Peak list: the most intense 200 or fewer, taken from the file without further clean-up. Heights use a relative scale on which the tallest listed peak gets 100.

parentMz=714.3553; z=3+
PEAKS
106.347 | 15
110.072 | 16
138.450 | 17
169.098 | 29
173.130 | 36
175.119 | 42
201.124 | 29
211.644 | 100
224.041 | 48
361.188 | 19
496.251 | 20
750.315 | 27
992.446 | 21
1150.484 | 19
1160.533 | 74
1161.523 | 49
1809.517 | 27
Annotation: y1+ +R at 175.119, y3+ +AD at 361.188, y6+ +MEE at 750.315, y8+ +LE at 992.446, y10+ +PA at 1160.533, b2+ +IS at 201.124, a2+ at 173.130, int PA at 169.098, imm. H at 110.072
Peptide candidates:
* ISTAATVHSIPALEMEEADR [fairly confident]
Modified residues: none
Chemical formula: C90H149N25O33S
Theoretical neutral mass: 2140.0470 Da
Precursor error: -1.4 ppm
Share of listed intensity explained: 50%
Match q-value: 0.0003
From protein: UPF0699 transmembrane protein YdbS (ydbS, P96615)
Protein positions: 124-143
Taxon: Bacillus subtilis
Observed mass: 2140.044 Da
Order taken from the database: I1-S2, T3-I10, P11-A12, L13-E14, M15-E17, A18-D19

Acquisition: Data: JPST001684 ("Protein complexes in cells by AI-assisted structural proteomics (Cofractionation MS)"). The sample is from Bacillus subtilis subsp. subtilis str. 168. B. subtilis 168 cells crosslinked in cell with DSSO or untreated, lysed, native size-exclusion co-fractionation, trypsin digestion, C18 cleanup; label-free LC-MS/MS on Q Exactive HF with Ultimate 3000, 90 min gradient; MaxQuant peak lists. The sample: strain: 168. The digest was prepared with trypsin.